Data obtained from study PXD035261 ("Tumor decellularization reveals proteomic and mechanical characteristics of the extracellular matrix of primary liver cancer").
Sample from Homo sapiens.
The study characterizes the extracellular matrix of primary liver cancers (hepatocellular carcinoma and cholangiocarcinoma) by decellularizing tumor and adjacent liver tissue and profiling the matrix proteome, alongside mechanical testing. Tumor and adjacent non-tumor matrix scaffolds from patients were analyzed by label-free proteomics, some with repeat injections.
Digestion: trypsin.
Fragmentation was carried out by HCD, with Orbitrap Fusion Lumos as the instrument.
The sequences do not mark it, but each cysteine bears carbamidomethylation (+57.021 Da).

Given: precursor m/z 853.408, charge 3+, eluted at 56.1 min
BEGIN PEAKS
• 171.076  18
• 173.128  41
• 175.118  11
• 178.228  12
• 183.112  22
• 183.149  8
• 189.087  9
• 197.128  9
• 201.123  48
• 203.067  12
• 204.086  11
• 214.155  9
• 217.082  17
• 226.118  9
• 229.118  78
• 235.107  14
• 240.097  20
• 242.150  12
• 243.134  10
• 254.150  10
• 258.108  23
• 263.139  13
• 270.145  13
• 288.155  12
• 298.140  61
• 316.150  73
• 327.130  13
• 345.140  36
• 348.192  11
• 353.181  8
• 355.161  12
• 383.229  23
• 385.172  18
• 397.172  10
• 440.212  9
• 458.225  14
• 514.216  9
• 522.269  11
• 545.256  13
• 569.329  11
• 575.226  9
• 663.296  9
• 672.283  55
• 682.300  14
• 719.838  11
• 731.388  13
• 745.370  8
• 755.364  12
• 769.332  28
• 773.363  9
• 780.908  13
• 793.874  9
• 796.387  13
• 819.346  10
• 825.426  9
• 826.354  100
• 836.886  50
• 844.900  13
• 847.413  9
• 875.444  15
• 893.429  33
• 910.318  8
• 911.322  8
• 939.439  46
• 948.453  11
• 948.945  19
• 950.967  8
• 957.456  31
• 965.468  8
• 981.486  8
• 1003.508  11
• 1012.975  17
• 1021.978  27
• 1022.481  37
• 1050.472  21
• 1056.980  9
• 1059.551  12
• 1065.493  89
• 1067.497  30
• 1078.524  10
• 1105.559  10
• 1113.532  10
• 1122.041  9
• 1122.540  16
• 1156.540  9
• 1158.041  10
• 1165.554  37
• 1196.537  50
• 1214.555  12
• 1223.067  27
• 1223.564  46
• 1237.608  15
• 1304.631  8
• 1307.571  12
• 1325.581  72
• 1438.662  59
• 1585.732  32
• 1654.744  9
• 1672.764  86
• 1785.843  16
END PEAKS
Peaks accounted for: 522.27 [y4], 682.30 [y5], 769.33 [y6], 385.17 [y6++], 826.35 [y7], 939.44 [y8], 1067.50 [y9], 1196.54 [y10], 1325.58 [y11], 663.30 [y11++], 1438.66 [y12], 719.84 [y12++], 1585.73 [y13], 1672.76 [y14], 836.89 [y14++], 1785.84 [y15], 893.43 [y15++], 957.46 [y16++], 1021.98 [y17++], 1065.49 [y18++], 1122.04 [y19++], 1165.55 [y20++], 1223.07 [y21++], 229.12 [b2], 316.15 [b3], 773.36 [b7], 1050.47 [y9-NH3], 1307.57 [y11-H2O], 1654.74 [y14-H2O], 948.45 [y16-H2O++], 948.95 [y16-NH3++], 1012.98 [y17-H2O++], 1056.98 [y18-NH3++], 1113.53 [y19-NH3++], 1156.54 [y20-H2O++], 1214.56 [y21-NH3++], 298.14 [b3-H2O], 201.12 [a2], 288.16 [a3], 745.37 [a7], 189.09 [internal SE-CO], 203.07 [internal DS], 214.16 [internal QI-CO], 217.08 [internal SE], 235.11 [internal SF], 240.10 [internal EQ-H2O], 242.15 [internal QI], 243.13 [internal LE], 258.11 [internal EQ], 327.13 [internal SEQ-H2O], 345.14 [internal SEQ], 348.19 [internal ISF], 458.23 [internal LSEQ], 1022.48 [y17++ isotope], 1122.54 [y19++ isotope], 1223.56 [y21++ isotope]
Candidate sequences:
* IDSLSEQISFLEEQLGSCSCKK (99%)
Modified residues: only the fixed ones
Chemical formula: C107H176N28O40S2
Theoretical neutral mass: 2557.2040 Da
Explained intensity: 74%
Backbone bonds with an ion: 18 of 21
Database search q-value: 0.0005
Measured neutral mass: 2557.202 Da